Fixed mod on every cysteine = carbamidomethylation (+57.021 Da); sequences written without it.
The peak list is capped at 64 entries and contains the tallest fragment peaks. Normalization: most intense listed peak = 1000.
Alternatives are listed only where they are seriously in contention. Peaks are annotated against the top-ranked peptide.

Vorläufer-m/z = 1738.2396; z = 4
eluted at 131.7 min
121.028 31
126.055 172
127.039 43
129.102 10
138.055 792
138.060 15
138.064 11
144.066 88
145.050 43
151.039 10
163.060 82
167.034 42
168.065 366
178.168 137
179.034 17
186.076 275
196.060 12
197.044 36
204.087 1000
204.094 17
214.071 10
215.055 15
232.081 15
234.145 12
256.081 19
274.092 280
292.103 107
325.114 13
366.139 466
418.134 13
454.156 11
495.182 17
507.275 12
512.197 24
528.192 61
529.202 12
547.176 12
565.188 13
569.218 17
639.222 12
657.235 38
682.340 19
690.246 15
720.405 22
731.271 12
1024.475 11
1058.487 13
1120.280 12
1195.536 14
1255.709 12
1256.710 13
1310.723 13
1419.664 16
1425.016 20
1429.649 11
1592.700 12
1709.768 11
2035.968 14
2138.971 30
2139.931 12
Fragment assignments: nothing assigned
Sequence: not identified
Precursor neutral mass: 6948.929 Da

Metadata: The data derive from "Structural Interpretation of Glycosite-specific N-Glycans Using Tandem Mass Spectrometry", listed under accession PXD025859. Proteins reduced (DTT), alkylated (iodoacetamide), trypsin digested twice, desalted on C18/HLB; intact glycopeptides enriched by Oasis MAX and/or ZIC-HILIC in different orders; some treated with exoglycosidases; LC-MS/MS on Orbitrap Fusion Lumos with stepped collision energy. Conditions of this sample: organism: Mus musculus; material: brain; treatment: untreated; extract: C18 desalting, MAX then HILIC glycopeptide enrichment. The peptides come from proteins digested with trypsin. Instrument used: Orbitrap Fusion Lumos. Fragmentation used: HCD.